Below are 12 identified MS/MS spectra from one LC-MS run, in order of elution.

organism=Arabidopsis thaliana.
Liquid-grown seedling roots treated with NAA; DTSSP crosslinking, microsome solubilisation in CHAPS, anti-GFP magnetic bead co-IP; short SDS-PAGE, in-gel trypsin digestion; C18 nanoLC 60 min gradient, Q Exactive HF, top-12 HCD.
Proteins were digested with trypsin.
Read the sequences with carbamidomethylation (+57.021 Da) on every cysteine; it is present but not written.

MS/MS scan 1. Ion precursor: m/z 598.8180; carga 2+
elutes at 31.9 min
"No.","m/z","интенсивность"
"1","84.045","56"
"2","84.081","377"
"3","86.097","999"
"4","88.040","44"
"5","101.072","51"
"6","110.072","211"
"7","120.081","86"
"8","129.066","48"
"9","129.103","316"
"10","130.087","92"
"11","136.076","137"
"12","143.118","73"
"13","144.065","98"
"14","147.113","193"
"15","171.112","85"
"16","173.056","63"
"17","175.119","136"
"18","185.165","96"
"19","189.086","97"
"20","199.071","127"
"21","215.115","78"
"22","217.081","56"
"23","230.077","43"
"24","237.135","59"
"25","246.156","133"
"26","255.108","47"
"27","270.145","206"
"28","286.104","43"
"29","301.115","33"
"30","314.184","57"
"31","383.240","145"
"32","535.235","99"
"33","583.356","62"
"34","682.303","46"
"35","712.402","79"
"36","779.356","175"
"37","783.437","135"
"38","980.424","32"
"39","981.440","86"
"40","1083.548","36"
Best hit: LGDGAAESLHVK (almost certain)
Neutral mass: 1195.621 Da
Matched peaks: 84.045: imm(E-H2O); 84.081: imm(K-NH3); 86.097: imm(L/I); 88.040: imm(D); 101.072: internal-GA-CO; 110.072: imm(H); 129.066: internal-GA; 129.103: y1-H2O; 130.087: y1-NH3; 143.118: a2; 147.113: y1; 171.112: b2; 173.056: internal-GD; 189.086: internal-ES-CO; 199.071: internal-ES-H2O; 217.081: internal-ES; 230.077: internal-GDG; 237.135: internal-HV; 301.115: internal-GDGA; 383.240: y3; 583.356: y5; 712.402: y6; 783.437: y7; 1083.548: y11

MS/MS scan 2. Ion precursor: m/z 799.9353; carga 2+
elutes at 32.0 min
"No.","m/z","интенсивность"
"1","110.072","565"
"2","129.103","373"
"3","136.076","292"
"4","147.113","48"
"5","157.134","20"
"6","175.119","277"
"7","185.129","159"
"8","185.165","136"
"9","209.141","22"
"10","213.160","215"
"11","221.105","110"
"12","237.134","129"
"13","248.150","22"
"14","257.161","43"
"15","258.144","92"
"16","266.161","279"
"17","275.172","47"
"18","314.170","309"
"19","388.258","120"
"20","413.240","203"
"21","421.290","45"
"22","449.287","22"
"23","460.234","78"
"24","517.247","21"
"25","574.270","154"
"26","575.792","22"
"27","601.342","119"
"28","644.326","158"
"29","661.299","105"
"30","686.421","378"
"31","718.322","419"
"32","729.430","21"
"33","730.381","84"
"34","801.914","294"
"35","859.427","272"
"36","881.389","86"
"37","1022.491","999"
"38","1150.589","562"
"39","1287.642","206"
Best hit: VLVHKYEEAANVAR (almost certain)
Neutral mass: 1597.856 Da
Matched peaks: 110.072: imm(H); 136.076: imm(Y); 175.119: y1; 185.165: a2; 209.141: internal-VH-CO; 213.160: b2; 237.134: internal-VH; 266.161: internal-HK; 421.290: a4; 449.287: b4; 575.792: y10 2+; 601.342: y6; 644.326: y11 2+; 730.381: y7; 859.427: y8; 1022.491: y9; 1150.589: y10; 1287.642: y11

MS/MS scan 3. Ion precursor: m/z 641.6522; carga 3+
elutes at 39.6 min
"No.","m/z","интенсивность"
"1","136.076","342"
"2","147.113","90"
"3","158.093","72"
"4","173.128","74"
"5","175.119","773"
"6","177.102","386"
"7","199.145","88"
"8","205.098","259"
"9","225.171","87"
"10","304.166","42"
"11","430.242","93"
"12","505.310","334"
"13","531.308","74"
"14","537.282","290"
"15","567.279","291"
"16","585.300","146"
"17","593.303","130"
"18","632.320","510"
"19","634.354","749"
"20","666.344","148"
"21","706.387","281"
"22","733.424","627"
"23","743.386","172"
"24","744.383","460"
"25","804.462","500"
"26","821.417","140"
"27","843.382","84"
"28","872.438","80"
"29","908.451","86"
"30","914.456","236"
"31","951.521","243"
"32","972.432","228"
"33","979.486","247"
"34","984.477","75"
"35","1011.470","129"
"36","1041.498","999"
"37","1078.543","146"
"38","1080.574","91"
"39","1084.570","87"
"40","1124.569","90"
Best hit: AKDEQAAEEFAVETTKR (highly likely)
Neutral mass: 1921.935 Da
Matched peaks: 158.093: y1-NH3; 175.119: y1; 505.310: y4; 632.320: y11-NH3 2+; 634.354: y5; 733.424: y6; 804.462: y7; 843.382: b8; 951.521: y8; 972.432: b9; 1080.574: y9

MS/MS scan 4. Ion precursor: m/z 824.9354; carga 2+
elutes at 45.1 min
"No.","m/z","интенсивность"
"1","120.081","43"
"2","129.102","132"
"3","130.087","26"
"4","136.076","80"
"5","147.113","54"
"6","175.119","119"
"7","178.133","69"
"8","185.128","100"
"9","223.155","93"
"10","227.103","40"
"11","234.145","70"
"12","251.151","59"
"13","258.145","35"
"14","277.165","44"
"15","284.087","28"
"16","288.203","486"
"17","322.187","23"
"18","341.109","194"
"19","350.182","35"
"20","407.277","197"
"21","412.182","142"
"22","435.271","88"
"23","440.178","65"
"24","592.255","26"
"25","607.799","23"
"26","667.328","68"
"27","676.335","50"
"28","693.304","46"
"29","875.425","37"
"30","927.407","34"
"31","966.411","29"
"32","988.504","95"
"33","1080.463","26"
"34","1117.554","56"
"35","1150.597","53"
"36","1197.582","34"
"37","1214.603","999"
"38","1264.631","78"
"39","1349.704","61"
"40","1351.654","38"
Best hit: IALHPELQQSEDLR (almost certain)
Neutral mass: 1647.856 Da
Matched peaks: 175.119: y1; 185.128: b2; 223.155: internal-LH-CO; 227.103: internal-PE; 251.151: internal-LH; 288.203: y2; 322.187: internal-ALH; 407.277: a4; 435.271: b4; 607.799: y10 2+; 667.328: y11-H2O 2+; 676.335: y11 2+; 875.425: y7; 988.504: y8; 1117.554: y9; 1197.582: y10-NH3; 1214.603: y10; 1351.654: y11

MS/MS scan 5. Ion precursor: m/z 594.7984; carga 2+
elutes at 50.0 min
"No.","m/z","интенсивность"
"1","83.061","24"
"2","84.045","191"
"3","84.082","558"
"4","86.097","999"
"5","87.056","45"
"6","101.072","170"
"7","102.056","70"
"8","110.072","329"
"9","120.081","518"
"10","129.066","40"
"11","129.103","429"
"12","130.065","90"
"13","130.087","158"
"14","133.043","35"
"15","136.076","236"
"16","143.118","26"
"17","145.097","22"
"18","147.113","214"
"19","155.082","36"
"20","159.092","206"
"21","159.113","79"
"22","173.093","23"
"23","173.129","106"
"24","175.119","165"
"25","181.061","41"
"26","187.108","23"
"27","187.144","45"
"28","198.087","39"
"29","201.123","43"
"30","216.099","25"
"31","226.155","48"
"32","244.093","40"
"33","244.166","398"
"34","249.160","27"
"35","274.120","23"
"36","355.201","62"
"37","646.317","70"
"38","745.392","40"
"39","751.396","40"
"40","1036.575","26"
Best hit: QDSLVSWEPK (almost certain)
Neutral mass: 1187.582 Da
Matched peaks: 84.045: imm(E-H2O); 84.082: imm(K-NH3); 86.097: imm(L/I); 101.072: a1; 102.056: imm(E); 129.103: y1-H2O; 130.087: y1-NH3; 147.113: y1; 159.092: imm(W); 159.113: internal-VS-CO; 173.129: internal-SL-CO; 187.108: internal-VS; 201.123: internal-SL; 216.099: a2; 226.155: y2-H2O; 244.093: b2; 244.166: y2; 274.120: internal-SW; 355.201: y3-H2O; 646.317: y5; 745.392: y6

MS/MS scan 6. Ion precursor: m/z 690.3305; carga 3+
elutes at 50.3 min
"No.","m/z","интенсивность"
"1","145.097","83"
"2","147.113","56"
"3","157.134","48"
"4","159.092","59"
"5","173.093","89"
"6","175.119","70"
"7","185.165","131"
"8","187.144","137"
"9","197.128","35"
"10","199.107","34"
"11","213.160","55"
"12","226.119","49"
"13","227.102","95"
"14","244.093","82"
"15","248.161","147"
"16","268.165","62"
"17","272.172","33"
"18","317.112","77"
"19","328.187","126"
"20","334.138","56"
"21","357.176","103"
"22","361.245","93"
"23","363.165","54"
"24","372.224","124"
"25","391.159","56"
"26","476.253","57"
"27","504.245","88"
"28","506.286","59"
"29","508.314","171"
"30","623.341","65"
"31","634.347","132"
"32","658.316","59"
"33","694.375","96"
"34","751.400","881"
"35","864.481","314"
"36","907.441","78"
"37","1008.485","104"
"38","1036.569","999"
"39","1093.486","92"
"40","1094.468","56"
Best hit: LVDVPEMNYTSADQPHPR (highly likely)
Neutral mass: 2067.970 Da
Matched peaks: 175.119: y1; 185.165: a2; 213.160: b2; 272.172: y2; 328.187: b3; 506.286: y4; 634.347: y5; 907.441: y8; 1008.485: y9

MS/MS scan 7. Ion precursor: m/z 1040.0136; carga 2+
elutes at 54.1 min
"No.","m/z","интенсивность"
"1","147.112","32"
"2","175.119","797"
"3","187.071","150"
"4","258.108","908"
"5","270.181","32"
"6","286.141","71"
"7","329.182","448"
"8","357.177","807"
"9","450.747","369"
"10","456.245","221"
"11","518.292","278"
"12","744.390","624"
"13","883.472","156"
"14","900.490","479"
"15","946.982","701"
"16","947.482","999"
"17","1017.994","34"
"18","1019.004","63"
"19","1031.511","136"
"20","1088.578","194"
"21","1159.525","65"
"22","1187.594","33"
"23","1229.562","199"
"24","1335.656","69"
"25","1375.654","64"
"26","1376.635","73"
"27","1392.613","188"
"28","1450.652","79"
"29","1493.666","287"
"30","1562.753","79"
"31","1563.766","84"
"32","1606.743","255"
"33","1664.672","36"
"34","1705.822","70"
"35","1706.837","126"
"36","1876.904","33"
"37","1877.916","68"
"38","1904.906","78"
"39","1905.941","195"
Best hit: ADAVVLTYACDRPETLER (highly likely)
Neutral mass: 2078.013 Da
Matched peaks: 175.119: y1; 187.071: b2; 258.108: b3; 270.181: internal-AVV; 286.141: internal-DAV; 329.182: a4; 357.177: b4; 456.245: b5; 518.292: y4; 744.390: y6; 883.472: y7-NH3; 900.490: y7; 946.982: y16 2+; 947.482: y16 2+ 13C; 1229.562: y10-NH3; 1392.613: y11-NH3; 1493.666: y12-NH3; 1606.743: y13-NH3; 1705.822: y14-NH3; 1706.837: y14-NH3 13C; 1876.904: a17; 1877.916: a17 13C; 1904.906: b17

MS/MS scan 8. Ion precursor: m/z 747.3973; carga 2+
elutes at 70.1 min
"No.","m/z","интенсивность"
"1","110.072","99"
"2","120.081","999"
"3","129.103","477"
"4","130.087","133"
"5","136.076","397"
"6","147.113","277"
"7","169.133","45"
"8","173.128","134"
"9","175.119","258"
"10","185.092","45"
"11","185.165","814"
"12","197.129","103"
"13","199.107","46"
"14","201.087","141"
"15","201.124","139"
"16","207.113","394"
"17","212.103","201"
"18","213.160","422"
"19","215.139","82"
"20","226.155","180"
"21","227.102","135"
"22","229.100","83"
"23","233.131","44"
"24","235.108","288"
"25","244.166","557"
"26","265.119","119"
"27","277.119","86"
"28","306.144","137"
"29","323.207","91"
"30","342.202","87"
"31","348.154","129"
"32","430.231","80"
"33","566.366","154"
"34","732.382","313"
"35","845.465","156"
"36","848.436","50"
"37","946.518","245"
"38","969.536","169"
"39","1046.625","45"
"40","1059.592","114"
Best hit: SFAELTIGCNLIR (highly likely)
Neutral mass: 1492.780 Da
Matched peaks: 120.081: imm(F); 175.119: y1; 207.113: a2; 235.108: b2; 306.144: b3; 348.154: internal-FAE; 732.382: y6; 845.465: y7; 946.518: y8; 1059.592: y9

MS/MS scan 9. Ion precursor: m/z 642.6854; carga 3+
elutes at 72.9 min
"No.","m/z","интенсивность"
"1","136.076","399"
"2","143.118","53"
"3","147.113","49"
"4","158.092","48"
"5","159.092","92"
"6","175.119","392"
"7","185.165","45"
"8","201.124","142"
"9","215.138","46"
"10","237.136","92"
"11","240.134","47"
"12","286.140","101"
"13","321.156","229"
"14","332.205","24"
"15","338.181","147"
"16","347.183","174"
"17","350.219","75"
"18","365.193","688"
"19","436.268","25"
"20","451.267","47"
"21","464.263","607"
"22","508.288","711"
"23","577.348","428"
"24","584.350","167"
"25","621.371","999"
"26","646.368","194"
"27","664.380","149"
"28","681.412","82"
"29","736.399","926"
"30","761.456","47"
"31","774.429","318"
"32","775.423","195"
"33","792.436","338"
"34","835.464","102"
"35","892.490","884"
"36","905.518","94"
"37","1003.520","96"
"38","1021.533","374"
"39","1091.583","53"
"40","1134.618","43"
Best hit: NLHVLSQLEGVDLGIYR (almost certain)
Neutral mass: 1925.034 Da
Matched peaks: 136.076: imm(Y); 158.092: y1-NH3; 175.119: y1; 201.124: internal-LS; 237.136: internal-HV; 286.140: internal-EGV; 321.156: y2-NH3; 338.181: y2; 347.183: b3-H2O; 350.219: internal-LHV; 365.193: b3; 436.268: a4; 451.267: y3; 464.263: b4; 508.288: y4; 577.348: b5; 621.371: y5; 646.368: b6-H2O; 664.380: b6; 736.399: y6; 774.429: b7-H2O; 792.436: b7; 835.464: y7; 892.490: y8; 905.518: b8; 1003.520: y9-H2O; 1021.533: y9; 1091.583: b10; 1134.618: y10

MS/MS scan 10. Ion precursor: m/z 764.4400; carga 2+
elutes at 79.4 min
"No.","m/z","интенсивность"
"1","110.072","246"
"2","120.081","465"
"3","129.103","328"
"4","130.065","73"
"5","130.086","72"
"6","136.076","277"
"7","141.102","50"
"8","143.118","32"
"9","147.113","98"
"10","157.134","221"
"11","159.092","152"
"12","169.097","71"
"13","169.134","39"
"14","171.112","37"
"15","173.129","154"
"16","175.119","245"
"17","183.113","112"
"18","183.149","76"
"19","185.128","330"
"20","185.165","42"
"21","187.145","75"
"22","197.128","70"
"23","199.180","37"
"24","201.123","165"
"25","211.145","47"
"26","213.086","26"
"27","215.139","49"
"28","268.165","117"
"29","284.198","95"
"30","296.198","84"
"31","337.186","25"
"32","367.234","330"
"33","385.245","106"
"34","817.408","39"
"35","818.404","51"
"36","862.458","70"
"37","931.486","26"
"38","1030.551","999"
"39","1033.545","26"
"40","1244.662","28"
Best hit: ALVTIPAPAVCLFR (highly likely)
Neutral mass: 1526.865 Da
Matched peaks: 120.081: imm(F); 141.102: internal-PA-CO; 143.118: internal-AV-CO; 157.134: a2; 169.097: internal-PA; 171.112: internal-AV; 173.129: internal-VT-CO; 175.119: y1; 183.113: internal-VT-H2O; 183.149: internal-IP-CO; 185.128: b2; 187.145: internal-TI-CO; 197.128: internal-TI-H2O; 201.123: internal-VT; 211.145: internal-IP; 215.139: internal-TI; 268.165: internal-PAV; 284.198: b3; 337.186: internal-PAPA; 367.234: b4-H2O; 385.245: b4; 862.458: y7; 1030.551: y9

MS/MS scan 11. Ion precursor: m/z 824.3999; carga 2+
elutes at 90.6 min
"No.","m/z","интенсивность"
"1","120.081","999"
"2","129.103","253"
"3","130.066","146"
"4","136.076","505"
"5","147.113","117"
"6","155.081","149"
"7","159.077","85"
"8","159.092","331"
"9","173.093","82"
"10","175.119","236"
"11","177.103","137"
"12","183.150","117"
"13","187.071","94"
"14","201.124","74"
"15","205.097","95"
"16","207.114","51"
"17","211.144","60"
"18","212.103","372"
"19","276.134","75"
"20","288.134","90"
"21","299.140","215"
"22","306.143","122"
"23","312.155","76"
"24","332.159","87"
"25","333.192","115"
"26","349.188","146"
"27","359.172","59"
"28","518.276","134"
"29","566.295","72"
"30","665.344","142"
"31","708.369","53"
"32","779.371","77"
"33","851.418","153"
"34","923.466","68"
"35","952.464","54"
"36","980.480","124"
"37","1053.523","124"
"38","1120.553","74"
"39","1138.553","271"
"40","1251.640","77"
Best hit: ATGFAFTTWFNAWK (almost certain)
Neutral mass: 1646.785 Da
Matched peaks: 120.081: imm(F); 129.103: y1-H2O; 147.113: y1; 155.081: b2-H2O; 159.077: internal-TG; 159.092: imm(W); 173.093: b2; 177.103: internal-GF-CO; 205.097: internal-GF; 212.103: b3-H2O; 276.134: internal-GFA; 288.134: internal-TW; 306.143: internal-TGF; 333.192: y2; 359.172: b4-H2O; 518.276: y4; 665.344: y5; 779.371: b8-H2O; 851.418: y6; 952.464: y7; 1053.523: y8

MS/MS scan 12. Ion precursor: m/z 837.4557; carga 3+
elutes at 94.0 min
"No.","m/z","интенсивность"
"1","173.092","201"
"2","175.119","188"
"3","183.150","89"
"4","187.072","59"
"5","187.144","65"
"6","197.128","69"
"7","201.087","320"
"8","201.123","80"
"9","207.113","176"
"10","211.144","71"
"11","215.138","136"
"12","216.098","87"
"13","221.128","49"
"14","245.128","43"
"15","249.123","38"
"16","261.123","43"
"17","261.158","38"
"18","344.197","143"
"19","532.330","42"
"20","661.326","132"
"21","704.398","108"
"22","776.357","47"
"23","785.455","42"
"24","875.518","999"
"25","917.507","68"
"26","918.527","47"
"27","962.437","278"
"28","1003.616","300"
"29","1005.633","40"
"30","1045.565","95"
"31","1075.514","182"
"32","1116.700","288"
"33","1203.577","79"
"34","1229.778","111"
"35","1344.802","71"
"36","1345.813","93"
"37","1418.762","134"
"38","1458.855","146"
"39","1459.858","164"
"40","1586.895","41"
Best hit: AELTNFTFQNDILKPFVIIMR (almost certain)
Neutral mass: 2509.345 Da
Matched peaks: 173.092: a2; 175.119: y1; 187.144: internal-LT-CO; 197.128: internal-LT-H2O; 201.087: b2; 215.138: internal-LT; 216.098: internal-TN; 221.128: internal-FT-CO; 245.128: internal-PF; 249.123: internal-FT; 344.197: internal-PFV; 532.330: y4; 785.455: y13-NH3 2+; 875.518: y7; 1003.616: y8; 1116.700: y9; 1229.778: y10; 1344.802: y11; 1345.813: y11 13C; 1458.855: y12; 1459.858: y12 13C; 1586.895: y13